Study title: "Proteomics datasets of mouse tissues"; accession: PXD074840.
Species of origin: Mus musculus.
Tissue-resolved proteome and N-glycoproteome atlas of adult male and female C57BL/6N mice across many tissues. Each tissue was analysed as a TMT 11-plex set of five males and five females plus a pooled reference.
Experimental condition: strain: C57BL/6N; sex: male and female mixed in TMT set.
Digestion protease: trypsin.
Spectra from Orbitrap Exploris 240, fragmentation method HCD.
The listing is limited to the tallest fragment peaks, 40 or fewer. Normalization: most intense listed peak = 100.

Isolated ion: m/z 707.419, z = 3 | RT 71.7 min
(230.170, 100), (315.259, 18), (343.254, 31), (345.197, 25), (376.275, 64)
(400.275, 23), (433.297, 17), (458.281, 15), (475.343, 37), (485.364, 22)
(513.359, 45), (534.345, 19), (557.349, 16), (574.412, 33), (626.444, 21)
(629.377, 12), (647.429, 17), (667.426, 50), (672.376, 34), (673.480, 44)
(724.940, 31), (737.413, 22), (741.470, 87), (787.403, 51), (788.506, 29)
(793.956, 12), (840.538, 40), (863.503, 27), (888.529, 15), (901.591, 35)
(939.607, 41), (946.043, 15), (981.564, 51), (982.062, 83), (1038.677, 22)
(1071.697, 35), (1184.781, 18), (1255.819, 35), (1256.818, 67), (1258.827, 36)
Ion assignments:
  230.17 whole tag
  345.20 b1
  376.28 y1
  433.30 y2
  458.28 b2
  534.35 y3
  557.35 b3
  629.38 b7++
  647.43 y4
  667.43 y8++
  672.38 b4
  724.94 y9++
  737.41 b9++
  787.40 b5
  793.96 b10++
  863.50 y6
  888.53 y12++
Assignment: (tmt)-DLVDDLK(tmt)SELTGK(tmt)
Estimated confidence: 99%
Calculated monoisotopic mass: 2119.2345 Da; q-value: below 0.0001; From protein: Annexin A5 (Anxa5, P48036)
Probably mixed in: (tmt)-LGILDVVVK(tmt), 2+, precursor 707.48. Ions: b2 400.28, y2 475.34, b3 513.36, y3 574.41, b4 626.44, y4 673.48, b5 741.47, y5 788.51, b6 840.54, y6 901.59, b7 939.61, b8 1038.68, y8 1071.70